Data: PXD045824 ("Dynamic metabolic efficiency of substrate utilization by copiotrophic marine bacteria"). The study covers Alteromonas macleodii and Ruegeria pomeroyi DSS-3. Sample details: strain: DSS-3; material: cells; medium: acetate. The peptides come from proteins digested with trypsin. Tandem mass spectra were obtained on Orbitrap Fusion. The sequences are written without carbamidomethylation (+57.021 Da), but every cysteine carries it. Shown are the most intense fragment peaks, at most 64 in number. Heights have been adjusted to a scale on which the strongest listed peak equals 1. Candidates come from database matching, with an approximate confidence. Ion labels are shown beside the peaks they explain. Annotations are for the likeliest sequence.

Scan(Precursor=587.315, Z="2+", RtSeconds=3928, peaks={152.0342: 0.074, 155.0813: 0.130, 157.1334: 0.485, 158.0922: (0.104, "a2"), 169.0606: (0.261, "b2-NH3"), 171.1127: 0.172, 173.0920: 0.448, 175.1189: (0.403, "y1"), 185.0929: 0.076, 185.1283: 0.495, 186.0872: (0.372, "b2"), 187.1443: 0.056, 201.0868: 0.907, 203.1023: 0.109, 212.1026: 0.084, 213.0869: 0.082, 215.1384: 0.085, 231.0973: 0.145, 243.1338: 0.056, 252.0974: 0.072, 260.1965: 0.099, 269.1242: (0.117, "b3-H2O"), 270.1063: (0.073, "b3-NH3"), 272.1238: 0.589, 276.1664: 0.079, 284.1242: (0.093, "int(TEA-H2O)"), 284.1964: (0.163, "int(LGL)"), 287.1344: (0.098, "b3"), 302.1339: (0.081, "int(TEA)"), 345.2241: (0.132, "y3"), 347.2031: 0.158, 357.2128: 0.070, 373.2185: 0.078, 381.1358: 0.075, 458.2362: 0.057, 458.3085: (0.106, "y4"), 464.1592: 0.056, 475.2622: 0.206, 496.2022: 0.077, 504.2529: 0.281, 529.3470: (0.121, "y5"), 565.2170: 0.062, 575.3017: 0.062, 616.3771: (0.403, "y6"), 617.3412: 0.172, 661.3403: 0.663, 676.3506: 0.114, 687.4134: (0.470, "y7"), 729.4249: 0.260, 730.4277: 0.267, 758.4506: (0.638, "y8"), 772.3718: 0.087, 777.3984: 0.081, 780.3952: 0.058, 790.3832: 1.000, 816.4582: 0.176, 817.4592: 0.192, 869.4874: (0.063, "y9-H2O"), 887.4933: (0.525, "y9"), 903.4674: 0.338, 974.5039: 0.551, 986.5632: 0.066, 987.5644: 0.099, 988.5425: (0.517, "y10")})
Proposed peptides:
1. GQTEAASALGLR | 0.99
Modifications: none | Elemental formula: C48H84N16O18 | Calculated monoisotopic mass: 1172.6149 Da | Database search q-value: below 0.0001 | Protein's organism: Ruegeria pomeroyi | Observed mass: 1172.615 Da | Order not shown by the fragments: G1-Q2, G10-L11
Likely also present: AEAIEWQATR (2+), giving b2 (201.0868); b3 (272.1238); y2 (276.1664); y3 (347.2031); y4 (475.2622); y5 (661.3403); y6 (790.3832); y7 (903.4674); y8 (974.5039)